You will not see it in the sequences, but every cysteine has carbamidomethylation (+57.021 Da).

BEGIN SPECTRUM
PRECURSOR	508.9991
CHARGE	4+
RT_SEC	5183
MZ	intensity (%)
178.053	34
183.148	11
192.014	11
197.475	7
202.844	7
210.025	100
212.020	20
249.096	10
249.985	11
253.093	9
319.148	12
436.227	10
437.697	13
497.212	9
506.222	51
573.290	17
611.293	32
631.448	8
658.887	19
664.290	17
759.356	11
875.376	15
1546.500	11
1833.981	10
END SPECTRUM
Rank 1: QHAFNTLPLHDAN(+0.98)HFGGR
Match confidence: 90%
Lower-ranked matches: none in contention
Modified residues: deamidation on N13 | Theoretical neutral mass: 2031.9664 Da | Backbone bonds with an ion: 6 of 17 | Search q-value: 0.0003 | Residues whose order the peaks leave open: Q1-L7, P8-L9, A12-N13, F15-R18
Fragment annotation:
249.096: b2-NH3
319.148: b3-H2O
436.227: y4
437.697: y8++
497.212: y9-H2O++
506.222: y9++
573.290: y5
611.293: y11++
759.356: y7

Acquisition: Species in the dataset: Leishmania tarentolae and Trypanosoma cruzi cruzi. The protease used was trypsin. The mass spectrometer was Q Exactive.